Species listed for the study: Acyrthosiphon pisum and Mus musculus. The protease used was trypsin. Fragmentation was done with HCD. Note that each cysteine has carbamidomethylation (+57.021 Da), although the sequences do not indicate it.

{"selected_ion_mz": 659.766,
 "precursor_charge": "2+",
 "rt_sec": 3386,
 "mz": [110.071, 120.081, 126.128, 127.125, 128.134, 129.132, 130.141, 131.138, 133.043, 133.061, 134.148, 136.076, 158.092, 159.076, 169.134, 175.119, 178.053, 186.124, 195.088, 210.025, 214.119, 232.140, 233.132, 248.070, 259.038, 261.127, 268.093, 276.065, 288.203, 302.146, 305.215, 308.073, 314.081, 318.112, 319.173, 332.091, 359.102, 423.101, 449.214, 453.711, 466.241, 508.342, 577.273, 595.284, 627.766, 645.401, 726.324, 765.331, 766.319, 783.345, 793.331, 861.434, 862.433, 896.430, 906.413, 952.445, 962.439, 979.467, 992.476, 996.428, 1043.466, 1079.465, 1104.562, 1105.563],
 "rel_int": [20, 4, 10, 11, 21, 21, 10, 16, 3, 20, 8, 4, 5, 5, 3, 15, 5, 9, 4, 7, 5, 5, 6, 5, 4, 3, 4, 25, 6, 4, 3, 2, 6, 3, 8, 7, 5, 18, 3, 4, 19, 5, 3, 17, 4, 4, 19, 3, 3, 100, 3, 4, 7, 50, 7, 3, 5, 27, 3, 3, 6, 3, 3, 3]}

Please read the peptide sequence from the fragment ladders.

With m/z 659.766 and charge 2+, the precursor has a neutral mass of 1317.517 Da.

Take water plus a proton (19.018) as the start and read the y series from the C-terminus:
y1 175.119: +156.101 = R
y2 232.140: +57.021 = G
y3 319.173: +87.033 = S
y4 466.241: +147.068 = F
y5 595.284: +129.043 = E
y6 726.324: +131.040 = M
y7 783.345: +57.021 = G
y8 896.430: +113.085 = L/I
y9 1043.466: +147.036 = M(+15.99)
Spacing between the final y ion and MH+: 275.06 = possibly C(+57.02) + D

The b series goes from the N-terminus, and its starting value is a proton (1.007):
b2 276.065: +275.058 = possibly C(+57.02) + D
b3 423.101: +147.036 = M(+15.99)

Together the steps give <gap 275.058>M[Oxidation]LGMEFSGR, with each open stretch written as its mass. L = Leu or Ile.

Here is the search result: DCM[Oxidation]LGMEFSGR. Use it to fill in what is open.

- DC[Carbamidomethyl]: calculated 275.058, observed 275.058
Calculated mass 1317.515 Da; observed 1317.517 Da.

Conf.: 99%
Marked peaks: immonium F 120.081, immonium C(cam) 133.043, y1-NH3 158.092, y1 175.119, y2 232.140, int M[Oxidation]L-CO 233.132, a2 248.070, int M[Oxidation]L 261.127, b2 276.065, y3-NH3 302.146, int CM[Oxidation] 308.073, int GME 318.112, y3 319.173, b3-CH4SO 359.102, b3 423.101, y4-NH3 449.214, y4 466.241, y5-H2O 577.273, y5 595.284, p-CH4SO(2+) 627.766, y6 726.324, y7-H2O 765.331, y7-NH3 766.319, y7 783.345, y8 896.430, y9-CH4SO 979.467, y9 1043.466